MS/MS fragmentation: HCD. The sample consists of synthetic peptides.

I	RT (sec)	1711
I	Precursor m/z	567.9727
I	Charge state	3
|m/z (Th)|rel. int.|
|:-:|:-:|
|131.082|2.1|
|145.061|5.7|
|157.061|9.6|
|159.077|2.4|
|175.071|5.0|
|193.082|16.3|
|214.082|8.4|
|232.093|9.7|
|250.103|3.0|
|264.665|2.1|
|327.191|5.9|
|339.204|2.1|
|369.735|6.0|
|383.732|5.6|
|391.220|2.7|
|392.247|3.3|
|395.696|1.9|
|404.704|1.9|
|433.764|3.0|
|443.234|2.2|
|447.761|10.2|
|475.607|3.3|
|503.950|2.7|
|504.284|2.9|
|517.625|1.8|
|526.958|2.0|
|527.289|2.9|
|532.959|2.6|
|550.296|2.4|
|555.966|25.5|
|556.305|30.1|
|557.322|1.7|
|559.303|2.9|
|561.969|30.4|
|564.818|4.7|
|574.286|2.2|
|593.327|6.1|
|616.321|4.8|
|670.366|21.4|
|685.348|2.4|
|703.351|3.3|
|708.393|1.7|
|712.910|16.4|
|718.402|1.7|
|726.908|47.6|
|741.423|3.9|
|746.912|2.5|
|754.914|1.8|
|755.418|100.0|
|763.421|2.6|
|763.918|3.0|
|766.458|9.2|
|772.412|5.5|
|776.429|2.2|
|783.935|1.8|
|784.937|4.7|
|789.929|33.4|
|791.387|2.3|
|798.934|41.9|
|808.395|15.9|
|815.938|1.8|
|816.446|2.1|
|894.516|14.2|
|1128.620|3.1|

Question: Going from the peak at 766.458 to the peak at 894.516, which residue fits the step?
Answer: The gap is 128.058, which matches glutamine (Q), residue mass 128.059.

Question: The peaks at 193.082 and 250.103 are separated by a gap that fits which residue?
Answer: The step is 57.021; glycine (G) has residue mass 57.021 and matches it.

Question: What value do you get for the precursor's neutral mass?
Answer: Take the m/z, subtract 1.00728, multiply what remains by 3, and you get 1700.896 Da.

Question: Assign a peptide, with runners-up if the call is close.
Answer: ASQRIPLQPHGPGLGSS
Match confidence: 99%

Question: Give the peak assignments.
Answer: 755.418 (b15++); 726.908 (b14++); 798.934 (b16++); 789.929 (b16-H2O++); 561.969 (parent-H2O+++); 556.305 (b10-NH3++); 670.366 (b13++); 193.082 (y2); 808.395 (y9); 894.516 (b8); 447.761 (b8++); 232.093 (y3-H2O); 766.458 (b7); 593.327 (b11++); 327.191 (b6++); 145.061 (GS internal); 383.732 (b7++); 175.071 (y2-H2O); 564.818 (b10++); 1128.620 (b10); 763.918 (y15-H2O++ isotope); 250.103 (y3); 559.303 (PHGPGL internal); 763.421 (y15-H2O++); 746.912 (b15-NH3++); 159.077 (b2); 574.286 (y7); 443.234 (b4); 816.446 (y16++ isotope); 339.204 (PLQ internal); 131.082 (a2); 395.696 (y9-H2O++); 404.704 (y9++); 815.938 (y16++); 708.393 (y14++)

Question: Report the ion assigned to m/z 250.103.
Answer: At m/z 250.103 the ion is y3, which denotes the last 3 residues (GSS), charge 1+.